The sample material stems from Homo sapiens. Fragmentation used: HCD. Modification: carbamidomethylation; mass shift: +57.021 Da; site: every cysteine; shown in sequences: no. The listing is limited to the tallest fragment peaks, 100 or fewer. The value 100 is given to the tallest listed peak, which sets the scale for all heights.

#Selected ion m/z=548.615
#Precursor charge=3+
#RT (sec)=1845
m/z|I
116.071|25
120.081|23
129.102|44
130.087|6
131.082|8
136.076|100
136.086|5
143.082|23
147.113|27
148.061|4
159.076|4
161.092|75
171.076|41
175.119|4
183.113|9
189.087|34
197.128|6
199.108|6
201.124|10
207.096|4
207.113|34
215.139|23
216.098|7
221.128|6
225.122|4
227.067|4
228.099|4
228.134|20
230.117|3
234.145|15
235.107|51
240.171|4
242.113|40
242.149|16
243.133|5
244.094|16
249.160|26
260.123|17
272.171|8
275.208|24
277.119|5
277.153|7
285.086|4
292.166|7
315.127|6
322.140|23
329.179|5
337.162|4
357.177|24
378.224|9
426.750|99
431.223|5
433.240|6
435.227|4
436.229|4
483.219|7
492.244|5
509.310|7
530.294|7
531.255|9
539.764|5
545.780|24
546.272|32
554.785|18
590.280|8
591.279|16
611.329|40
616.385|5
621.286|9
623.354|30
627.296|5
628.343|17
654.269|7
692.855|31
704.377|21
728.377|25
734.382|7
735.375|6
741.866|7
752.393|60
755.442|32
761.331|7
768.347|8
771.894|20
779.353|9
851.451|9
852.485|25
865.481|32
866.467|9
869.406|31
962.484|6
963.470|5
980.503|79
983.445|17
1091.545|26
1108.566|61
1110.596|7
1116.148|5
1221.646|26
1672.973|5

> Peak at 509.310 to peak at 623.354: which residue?
The peaks are 114.044 apart, matching asparagine (N) with residue mass 114.043.

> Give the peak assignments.
* 129.102 = y1-18
* 130.087 = y1-17
* 131.082 = internal-SA-28
* 136.076 = imm. Y
* 147.113 = y1
* 159.076 = internal-SA
* 161.092 = a2
* 171.076 = b2-18
* 189.087 = b2
* 207.113 = internal-AY-28
* 215.139 = internal-IE-28
* 216.098 = internal-QD-28
* 225.122 = internal-IE-18
* 235.107 = internal-AY
* 242.113 = b3-18
* 242.149 = internal-LQ
* 243.133 = internal-IE
* 244.094 = internal-QD
* 249.160 = internal-YL-28
* 260.123 = b3
* 275.208 = y2
* 277.153 = internal-YL
* 292.166 = internal-YK
* 315.127 = internal-ENA
* 322.140 = internal-SAY
* 357.177 = internal-LQD
* 433.240 = y7^2+
* 435.227 = internal-SAYL
* 509.310 = y4
* 545.780 = y9-18^2+
* 546.272 = y9-17^2+
* 554.785 = y9^2+
* 611.329 = y10^2+
* 623.354 = y5
* 692.855 = y11^2+
* 728.377 = y12^2+
* 734.382 = y6-18
* 735.375 = y6-17
* 752.393 = y6
* 771.894 = y13^2+
* 779.353 = b7
* 865.481 = y7
* 962.484 = y8-18
* 963.470 = y8-17
* 980.503 = y8
* 1091.545 = y9-17
* 1108.566 = y9
* 1221.646 = y10

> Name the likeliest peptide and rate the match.
- TSAYLQDIENAYKK (0.99)